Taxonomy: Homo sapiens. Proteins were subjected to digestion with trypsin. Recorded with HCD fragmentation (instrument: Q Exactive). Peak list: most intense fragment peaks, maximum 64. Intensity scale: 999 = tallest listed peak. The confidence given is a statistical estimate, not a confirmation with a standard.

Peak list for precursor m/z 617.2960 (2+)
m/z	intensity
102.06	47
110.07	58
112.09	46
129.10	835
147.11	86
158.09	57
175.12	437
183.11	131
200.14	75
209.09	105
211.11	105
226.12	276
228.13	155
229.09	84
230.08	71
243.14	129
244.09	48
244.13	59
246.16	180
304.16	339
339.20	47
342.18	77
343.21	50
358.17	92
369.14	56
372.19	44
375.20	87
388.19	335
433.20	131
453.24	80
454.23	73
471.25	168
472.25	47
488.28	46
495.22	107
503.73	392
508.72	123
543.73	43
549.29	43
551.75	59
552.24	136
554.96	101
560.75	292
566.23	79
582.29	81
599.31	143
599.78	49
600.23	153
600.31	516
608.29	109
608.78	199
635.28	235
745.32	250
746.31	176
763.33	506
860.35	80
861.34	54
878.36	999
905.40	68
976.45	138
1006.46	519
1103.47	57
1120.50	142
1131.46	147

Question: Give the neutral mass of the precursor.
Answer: The m/z less the proton mass (1.00728), all multiplied by 2, is 1232.577 Da.

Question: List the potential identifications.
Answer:
- LNKDQW(+15.99)EER (fairly confident)

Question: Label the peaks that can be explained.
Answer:
* 878.36 = y6
* 1006.46 = y7
* 763.33 = y5
* 175.12 = y1
* 503.73 = y7^2+
* 304.16 = y2
* 560.75 = y8^2+
* 745.32 = y5-H2O
* 635.28 = y4
* 608.78 = precursor-NH3^2+
* 746.31 = y5-NH3
* 471.25 = b4
* 228.13 = b2
* 599.31 = b5
* 1120.50 = y8
* 552.24 = y8-NH3^2+
* 433.20 = y3
* 243.14 = int(NK)
* 608.29 = precursor-H2O^2+
* 495.22 = y7-NH3^2+
* 211.11 = b2-NH3
* 358.17 = int(NKD)
* 582.29 = b5-NH3
* 860.35 = y6-H2O
* 453.24 = b4-H2O
* 200.14 = a2
* 454.23 = b4-NH3
* 244.13 = int(KD)
* 551.75 = y8-H2O^2+
* 1103.47 = y8-NH3
* 158.09 = y1-NH3
* 861.34 = y6-NH3
* 244.09 = int(DQ)
* 102.06 = immonium E
* 339.20 = b3-NH3
* 112.09 = immonium R-NH3
* 372.19 = int(KDQ)

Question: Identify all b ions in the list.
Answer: b2, b4 and b5.